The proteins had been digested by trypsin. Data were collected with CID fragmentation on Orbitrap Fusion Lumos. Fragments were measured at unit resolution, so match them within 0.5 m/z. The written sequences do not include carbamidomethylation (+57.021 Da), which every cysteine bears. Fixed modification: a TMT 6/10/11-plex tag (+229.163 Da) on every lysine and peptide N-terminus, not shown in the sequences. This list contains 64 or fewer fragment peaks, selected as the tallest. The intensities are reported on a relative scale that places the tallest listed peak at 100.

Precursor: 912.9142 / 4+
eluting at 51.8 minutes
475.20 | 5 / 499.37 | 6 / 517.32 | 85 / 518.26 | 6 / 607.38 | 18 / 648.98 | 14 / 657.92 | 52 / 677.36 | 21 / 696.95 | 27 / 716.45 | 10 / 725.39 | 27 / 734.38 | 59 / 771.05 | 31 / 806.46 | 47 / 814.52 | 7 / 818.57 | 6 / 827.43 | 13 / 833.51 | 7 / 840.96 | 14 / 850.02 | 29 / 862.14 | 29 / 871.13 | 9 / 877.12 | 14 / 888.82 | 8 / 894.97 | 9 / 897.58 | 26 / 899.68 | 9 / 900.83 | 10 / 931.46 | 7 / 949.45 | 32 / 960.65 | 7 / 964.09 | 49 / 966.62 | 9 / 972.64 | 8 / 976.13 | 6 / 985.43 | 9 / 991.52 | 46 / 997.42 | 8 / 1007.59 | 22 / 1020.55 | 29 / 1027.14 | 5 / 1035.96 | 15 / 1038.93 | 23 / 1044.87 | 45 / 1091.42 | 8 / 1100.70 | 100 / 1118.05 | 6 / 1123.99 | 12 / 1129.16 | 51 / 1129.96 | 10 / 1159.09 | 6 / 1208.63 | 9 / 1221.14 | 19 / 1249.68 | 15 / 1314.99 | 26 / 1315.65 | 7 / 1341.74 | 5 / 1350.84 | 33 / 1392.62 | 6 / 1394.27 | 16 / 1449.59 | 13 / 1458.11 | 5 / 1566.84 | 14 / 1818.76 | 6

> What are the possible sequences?
1) LQGTSSHSADTPEASLDSGEGPSGMASQGCPSASR	very strong

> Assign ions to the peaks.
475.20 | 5 y9++ / 499.37 | 6 y5-H2O+ / 517.32 | 85 y5+ / 518.26 | 6 y5+ 13C / 607.38 | 18 b10++ / 648.98 | 14 ? / 657.92 | 52 b11++ / 677.36 | 21 y6+ / 696.95 | 27 y14++ / 716.45 | 10 b5+ / 725.39 | 27 y15++ / 734.38 | 59 y7+ / 771.05 | 31 b13++ / 806.46 | 47 b14++ / 814.52 | 7 ? / 818.57 | 6 y17++ / 827.43 | 13 ? / 833.51 | 7 ? / 840.96 | 14 ? / 850.02 | 29 b15++ / 862.14 | 29 y18++ / 871.13 | 9 ? / 877.12 | 14 ? / 888.82 | 8 ? / 894.97 | 9 ? / 897.58 | 26 ? / 899.68 | 9 ? / 900.83 | 10 ? / 931.46 | 7 y9-H2O+ / 949.45 | 32 y9+ / 960.65 | 7 ? / 964.09 | 49 b17++ / 966.62 | 9 ? / 972.64 | 8 ? / 976.13 | 6 y20++ / 985.43 | 9 ? / 991.52 | 46 ? / 997.42 | 8 ? / 1007.59 | 22 b18++ or y31+++ / 1020.55 | 29 y10+ / 1027.14 | 5 b19-H2O++ / 1035.96 | 15 b19++ / 1038.93 | 23 ? / 1044.87 | 45 ? / 1091.42 | 8 ? / 1100.70 | 100 b20++ / 1118.05 | 6 ? / 1123.99 | 12 ? / 1129.16 | 51 b21++ / 1129.96 | 10 ? / 1159.09 | 6 y24-H2O++ / 1208.63 | 9 y12+ / 1221.14 | 19 b23++ / 1249.68 | 15 b24++ / 1314.99 | 26 b25++ / 1315.65 | 7 ? / 1341.74 | 5 b26-H2O++ / 1350.84 | 33 b26++ / 1392.62 | 6 y14+ / 1394.27 | 16 b27++ / 1449.59 | 13 y15+ / 1458.11 | 5 ? / 1566.84 | 14 b30++ / 1818.76 | 6 ?

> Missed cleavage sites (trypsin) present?
The peptide contains none.

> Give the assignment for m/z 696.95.
The peak at m/z 696.95 belongs to y14++, i.e. the last 14 residues (PSGMASQGCPSASR), charge 2+.